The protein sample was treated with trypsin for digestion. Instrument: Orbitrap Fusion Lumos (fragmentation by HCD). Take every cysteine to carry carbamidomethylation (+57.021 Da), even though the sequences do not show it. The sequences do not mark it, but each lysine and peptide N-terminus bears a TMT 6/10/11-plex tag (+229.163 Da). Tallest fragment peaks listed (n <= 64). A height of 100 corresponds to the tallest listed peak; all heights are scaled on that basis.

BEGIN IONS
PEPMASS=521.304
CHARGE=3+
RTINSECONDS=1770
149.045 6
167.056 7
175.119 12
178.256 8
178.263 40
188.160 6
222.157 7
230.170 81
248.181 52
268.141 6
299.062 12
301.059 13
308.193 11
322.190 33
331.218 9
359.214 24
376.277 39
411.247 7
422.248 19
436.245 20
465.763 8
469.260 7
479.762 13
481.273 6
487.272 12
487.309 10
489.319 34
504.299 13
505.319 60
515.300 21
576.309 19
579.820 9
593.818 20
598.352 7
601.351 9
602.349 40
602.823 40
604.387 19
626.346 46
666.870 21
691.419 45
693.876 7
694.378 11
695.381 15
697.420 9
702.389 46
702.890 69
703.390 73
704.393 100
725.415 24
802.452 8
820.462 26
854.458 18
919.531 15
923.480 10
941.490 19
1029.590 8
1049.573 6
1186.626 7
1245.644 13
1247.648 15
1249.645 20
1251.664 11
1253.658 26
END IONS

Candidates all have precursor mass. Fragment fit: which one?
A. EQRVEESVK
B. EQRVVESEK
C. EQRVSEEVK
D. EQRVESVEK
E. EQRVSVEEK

Pick D, EQRVESVEK. The b and y ions that match come to 11 for A, 10 for B, 11 for C, 14 for D and 10 for E.

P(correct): 99%
Ions assigned:
y1: 376.28
y2: 505.32
y3: 604.39
y4: 691.42
y5: 820.46
y6: 919.53
y8²⁺: 602.35
b1: 359.21
b2: 487.27
b3²⁺: 322.19
b5²⁺: 436.25
b6²⁺: 479.76
b8: 1186.63
b8²⁺: 593.82
y2-H2O: 487.31
y5-H2O: 802.45
b2-H2O: 469.26
b3-NH3: 626.35
b4-NH3: 725.42
b5-NH3: 854.46
b6-NH3: 941.49
a1: 331.22
precursor-H2O³⁺: 515.30
intact tag: 230.17